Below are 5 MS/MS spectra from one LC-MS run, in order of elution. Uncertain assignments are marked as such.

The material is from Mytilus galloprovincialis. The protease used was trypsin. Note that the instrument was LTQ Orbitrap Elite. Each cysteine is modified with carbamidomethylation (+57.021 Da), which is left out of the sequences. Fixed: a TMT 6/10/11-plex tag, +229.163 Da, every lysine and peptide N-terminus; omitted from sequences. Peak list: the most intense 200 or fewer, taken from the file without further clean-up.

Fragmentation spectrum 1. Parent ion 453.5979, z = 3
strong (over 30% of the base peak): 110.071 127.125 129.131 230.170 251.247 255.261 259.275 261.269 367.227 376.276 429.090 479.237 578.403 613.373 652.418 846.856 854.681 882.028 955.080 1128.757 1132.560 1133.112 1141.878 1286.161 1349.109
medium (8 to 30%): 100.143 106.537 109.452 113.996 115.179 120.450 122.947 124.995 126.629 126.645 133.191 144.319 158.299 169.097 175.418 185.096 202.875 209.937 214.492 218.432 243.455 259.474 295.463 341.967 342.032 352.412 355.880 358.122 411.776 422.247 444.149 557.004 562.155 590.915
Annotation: no assignments
Best candidate: none found

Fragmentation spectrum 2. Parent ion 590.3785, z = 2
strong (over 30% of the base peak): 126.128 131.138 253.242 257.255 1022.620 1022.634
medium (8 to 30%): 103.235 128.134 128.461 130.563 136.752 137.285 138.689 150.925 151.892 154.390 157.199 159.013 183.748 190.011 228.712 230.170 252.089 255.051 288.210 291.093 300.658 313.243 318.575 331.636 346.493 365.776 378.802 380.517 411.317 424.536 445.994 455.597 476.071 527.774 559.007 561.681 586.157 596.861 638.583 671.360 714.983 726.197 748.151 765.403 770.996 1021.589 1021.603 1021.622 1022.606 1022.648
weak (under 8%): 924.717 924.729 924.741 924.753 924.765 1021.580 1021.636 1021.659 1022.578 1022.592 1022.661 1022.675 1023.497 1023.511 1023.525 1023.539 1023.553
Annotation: no assignments
Best candidate: no reliable match

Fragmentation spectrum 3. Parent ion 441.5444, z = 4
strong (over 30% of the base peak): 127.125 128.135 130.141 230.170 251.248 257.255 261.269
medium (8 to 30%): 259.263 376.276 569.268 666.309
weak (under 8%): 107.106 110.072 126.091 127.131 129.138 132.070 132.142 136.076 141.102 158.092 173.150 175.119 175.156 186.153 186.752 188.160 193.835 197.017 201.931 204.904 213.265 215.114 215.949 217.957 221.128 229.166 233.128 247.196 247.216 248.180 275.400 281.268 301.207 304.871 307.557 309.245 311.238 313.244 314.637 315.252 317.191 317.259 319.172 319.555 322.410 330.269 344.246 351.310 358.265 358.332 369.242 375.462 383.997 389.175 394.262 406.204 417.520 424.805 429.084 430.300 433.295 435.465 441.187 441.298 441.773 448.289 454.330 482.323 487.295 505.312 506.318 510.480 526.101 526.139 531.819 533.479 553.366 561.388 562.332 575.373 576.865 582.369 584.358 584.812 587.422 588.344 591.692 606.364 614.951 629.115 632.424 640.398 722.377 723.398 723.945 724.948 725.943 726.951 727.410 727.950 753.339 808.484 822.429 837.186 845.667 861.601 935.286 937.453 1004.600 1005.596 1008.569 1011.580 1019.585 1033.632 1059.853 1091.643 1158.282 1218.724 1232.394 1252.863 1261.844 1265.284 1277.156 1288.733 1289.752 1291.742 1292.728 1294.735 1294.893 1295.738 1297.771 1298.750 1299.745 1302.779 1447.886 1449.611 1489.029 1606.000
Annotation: 128.135 -> reporter; 127.125 -> reporter; 130.141 -> reporter; 230.170 -> tag ion; 376.276 -> y1; 127.131 -> reporter; 606.364 -> y3; 505.312 -> y2; 482.323 -> y4(2+); 588.344 -> y3-H2O; 129.138 -> reporter; 587.422 -> b1; 358.265 -> y1-H2O; 506.318 -> y2 M+1
Best candidate: KVNKTEK, probability 0.70 / another sequence or form, probability 0.30

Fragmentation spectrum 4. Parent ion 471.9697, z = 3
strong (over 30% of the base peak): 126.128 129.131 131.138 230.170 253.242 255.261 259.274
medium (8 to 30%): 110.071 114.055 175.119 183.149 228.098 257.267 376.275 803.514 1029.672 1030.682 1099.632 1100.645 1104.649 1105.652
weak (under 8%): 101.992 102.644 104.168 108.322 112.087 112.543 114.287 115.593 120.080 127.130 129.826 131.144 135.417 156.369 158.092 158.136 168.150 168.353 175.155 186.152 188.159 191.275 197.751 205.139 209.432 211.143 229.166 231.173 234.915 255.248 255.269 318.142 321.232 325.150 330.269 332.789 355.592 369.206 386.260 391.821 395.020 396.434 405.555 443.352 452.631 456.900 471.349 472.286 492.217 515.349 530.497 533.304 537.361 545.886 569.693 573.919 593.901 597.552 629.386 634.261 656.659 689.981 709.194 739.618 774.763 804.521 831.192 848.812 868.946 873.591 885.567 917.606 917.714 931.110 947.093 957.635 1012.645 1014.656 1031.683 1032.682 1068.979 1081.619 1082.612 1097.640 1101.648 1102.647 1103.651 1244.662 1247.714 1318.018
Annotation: no assignments
Best candidate: no confident match

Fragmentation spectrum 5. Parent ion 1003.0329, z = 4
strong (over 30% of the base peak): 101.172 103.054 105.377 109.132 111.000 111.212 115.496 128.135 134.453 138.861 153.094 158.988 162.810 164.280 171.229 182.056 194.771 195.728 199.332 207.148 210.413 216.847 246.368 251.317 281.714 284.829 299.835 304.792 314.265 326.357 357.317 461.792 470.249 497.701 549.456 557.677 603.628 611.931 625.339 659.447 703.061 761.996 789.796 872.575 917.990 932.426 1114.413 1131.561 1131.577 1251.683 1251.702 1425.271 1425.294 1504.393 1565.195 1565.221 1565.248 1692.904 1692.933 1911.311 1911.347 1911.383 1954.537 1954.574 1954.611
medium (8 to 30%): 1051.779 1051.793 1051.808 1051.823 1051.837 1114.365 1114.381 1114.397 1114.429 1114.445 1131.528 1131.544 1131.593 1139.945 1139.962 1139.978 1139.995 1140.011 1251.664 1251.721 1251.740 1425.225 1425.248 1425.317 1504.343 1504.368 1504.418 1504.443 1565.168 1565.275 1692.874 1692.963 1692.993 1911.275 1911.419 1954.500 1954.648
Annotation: no assignments
Best candidate: not identified